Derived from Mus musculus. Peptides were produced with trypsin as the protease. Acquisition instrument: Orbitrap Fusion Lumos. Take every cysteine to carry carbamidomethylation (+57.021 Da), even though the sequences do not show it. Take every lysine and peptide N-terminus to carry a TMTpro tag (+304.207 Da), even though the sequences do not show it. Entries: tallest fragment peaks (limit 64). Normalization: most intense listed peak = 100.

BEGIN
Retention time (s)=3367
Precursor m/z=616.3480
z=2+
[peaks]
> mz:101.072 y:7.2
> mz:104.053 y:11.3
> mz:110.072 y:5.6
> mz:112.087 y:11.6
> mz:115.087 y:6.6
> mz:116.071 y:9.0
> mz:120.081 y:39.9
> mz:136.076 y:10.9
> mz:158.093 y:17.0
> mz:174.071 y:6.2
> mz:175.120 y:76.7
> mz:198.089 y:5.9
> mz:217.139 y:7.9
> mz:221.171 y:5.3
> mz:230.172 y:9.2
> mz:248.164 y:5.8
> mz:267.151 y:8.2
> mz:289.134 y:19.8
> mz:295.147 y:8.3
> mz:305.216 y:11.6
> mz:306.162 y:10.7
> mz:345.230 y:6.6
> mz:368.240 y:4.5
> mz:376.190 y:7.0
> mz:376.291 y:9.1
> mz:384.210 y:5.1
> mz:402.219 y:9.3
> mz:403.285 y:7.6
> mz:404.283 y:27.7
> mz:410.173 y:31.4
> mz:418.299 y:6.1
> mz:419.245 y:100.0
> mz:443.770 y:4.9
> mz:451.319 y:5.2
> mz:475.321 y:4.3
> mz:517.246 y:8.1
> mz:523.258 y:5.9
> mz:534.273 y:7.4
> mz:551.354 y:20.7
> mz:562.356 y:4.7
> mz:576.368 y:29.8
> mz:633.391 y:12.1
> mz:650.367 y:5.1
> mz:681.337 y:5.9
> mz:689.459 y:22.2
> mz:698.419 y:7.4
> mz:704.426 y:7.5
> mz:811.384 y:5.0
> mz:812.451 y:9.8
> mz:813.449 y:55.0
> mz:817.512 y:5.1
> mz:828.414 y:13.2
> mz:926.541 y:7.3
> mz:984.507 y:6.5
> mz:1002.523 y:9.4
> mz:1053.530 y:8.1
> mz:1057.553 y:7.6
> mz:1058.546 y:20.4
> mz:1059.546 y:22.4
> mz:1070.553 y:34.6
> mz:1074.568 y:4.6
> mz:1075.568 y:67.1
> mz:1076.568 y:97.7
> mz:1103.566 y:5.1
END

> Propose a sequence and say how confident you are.
VFFDLMR (confidence 0.99)

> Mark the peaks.
419.25 -> y(3) | 175.12 -> y(1) | 813.45 -> b(4) | 120.08 -> imm. F | 410.17 -> int FFD | 404.28 -> b(1) | 551.35 -> b(2) | 289.13 -> y(2)-NH3 | 158.09 -> y(1)-NH3 | 828.41 -> y(6) | 305.22 -> cleaved tag | 112.09 -> imm. R-NH3 | 104.05 -> imm. M | 306.16 -> y(2) | 402.22 -> y(3)-NH3 | 376.29 -> a(1) | 295.15 -> int FF | 267.15 -> int FF-CO | 517.25 -> y(4)-NH3 | 1057.55 -> b(6) | 698.42 -> b(3) | 534.27 -> y(4) | 926.54 -> b(5) | 376.19 -> int FDL | 681.34 -> y(5) | 523.26 -> int FFDL | 811.38 -> y(6)-NH3

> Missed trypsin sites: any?
No, none.